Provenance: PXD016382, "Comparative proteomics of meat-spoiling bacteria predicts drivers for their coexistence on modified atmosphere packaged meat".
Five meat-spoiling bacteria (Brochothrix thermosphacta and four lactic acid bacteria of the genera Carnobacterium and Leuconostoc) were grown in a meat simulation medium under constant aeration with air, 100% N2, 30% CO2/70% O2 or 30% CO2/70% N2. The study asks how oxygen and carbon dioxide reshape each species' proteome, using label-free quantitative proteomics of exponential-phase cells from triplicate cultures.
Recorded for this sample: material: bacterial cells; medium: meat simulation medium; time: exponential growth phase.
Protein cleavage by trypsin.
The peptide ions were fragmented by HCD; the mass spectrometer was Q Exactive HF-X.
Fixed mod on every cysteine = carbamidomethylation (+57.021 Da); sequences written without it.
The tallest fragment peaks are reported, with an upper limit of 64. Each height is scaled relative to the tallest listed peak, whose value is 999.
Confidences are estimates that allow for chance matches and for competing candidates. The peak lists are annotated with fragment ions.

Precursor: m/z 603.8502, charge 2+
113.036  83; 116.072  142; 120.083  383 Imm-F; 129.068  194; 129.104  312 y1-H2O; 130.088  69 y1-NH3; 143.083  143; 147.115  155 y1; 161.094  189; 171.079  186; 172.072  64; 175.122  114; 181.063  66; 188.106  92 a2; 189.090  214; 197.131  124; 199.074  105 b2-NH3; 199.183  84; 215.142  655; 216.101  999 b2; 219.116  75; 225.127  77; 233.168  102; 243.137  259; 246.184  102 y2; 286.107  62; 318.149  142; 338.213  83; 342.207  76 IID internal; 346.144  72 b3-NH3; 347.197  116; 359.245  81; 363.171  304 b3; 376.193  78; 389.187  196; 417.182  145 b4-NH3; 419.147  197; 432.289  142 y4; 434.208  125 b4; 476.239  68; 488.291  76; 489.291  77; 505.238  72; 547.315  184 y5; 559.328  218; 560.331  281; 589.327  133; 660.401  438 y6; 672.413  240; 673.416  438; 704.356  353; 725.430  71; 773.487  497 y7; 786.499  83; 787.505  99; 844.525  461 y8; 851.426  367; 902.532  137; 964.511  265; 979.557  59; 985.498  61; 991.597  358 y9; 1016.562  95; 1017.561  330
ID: TNFAIIDSVVK
ID confidence: 99%
Modified residues: none; Molecular formula: C55H91N13O17; Calculated monoisotopic mass: 1205.6656 Da; Matched intensity: 41%; Bonds covered: 8 of 10; Precursor neutral mass: 1205.686 Da; Stretches of unproven order: T1-N2, S8-V9
Another precursor seems to contribute: STDDILAEALR/2 at m/z 602.32, with y1 175.122, b2 189.090, y3 359.245, b4 419.147, y4 488.291, y5 559.328, y6 672.413